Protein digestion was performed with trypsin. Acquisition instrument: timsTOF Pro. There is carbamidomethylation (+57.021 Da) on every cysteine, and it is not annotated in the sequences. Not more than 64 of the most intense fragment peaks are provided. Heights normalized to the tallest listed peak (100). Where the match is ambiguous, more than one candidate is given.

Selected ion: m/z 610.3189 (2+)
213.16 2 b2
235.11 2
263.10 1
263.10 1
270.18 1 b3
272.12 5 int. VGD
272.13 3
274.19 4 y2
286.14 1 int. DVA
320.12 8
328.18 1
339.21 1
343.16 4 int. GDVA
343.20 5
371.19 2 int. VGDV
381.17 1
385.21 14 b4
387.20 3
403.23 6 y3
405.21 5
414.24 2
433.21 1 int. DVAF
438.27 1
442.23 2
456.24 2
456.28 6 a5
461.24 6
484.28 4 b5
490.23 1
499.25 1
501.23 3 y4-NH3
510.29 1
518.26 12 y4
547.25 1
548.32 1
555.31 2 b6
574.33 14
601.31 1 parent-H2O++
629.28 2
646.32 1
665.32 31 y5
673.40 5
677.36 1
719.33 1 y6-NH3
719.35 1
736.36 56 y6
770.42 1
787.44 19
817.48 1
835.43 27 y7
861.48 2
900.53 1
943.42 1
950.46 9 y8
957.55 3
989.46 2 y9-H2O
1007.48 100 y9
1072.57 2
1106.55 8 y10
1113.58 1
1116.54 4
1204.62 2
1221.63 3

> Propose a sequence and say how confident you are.
LVGDVAFDEVR
Confidence in the match: confident, 99%
Lower-ranked matches: none

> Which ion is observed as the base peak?
Peak m/z 1007.48 -> y9: the last 9 residues (GDVAFDEVR), charge 1+.

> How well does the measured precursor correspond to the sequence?
Since the calculated m/z is 610.3195, the error works out to -1.0 ppm.